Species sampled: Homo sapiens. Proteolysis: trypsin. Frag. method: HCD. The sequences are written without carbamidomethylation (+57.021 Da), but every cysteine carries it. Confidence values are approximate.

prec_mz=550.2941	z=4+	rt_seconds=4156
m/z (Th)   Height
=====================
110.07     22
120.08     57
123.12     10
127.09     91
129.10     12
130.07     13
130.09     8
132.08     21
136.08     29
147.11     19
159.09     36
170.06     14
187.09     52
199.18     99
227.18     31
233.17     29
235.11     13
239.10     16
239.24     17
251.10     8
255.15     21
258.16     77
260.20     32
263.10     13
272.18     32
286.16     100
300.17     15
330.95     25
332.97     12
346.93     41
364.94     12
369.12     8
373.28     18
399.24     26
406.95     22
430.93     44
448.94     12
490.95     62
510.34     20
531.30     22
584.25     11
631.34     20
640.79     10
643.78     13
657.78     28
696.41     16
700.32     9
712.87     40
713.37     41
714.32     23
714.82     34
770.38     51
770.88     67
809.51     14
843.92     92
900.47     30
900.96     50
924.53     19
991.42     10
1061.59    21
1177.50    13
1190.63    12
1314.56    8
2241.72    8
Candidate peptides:
#1 VWLLFDYAEHDLWHIIK | 98%
PTMs: none
Chemical formula: C109H152N24O25
Calculated monoisotopic mass: 2197.1360 Da
Precursor error: +5.1 ppm
Precursor neutral mass: 2197.147 Da
Residues the ladder does not order: V1-W2
What each peak is:
m/z 110.07: imm. H
m/z 120.08: imm. F
m/z 129.10: y1-H2O
m/z 130.09: y1-NH3
m/z 136.08: imm. Y
m/z 147.11: y1
m/z 159.09: imm. W
m/z 199.18: internal LL-CO
m/z 227.18: internal LL
m/z 235.11: internal YA
m/z 258.16: a2
m/z 260.20: y2
m/z 263.10: internal FD
m/z 272.18: internal WL-CO
m/z 286.16: b2
m/z 300.17: internal WL
m/z 373.28: y3
m/z 399.24: b3
m/z 510.34: y4
m/z 531.30: y8^2
m/z 631.34: y10^2
m/z 696.41: y5
m/z 712.87: y11^2
m/z 713.37: y11^2+i
m/z 770.38: y12^2
m/z 770.88: y12^2+i
m/z 809.51: y6
m/z 843.92: y13^2
m/z 900.47: y14^2
m/z 900.96: y14^2+i
m/z 924.53: y7
m/z 1061.59: y8
m/z 1190.63: y9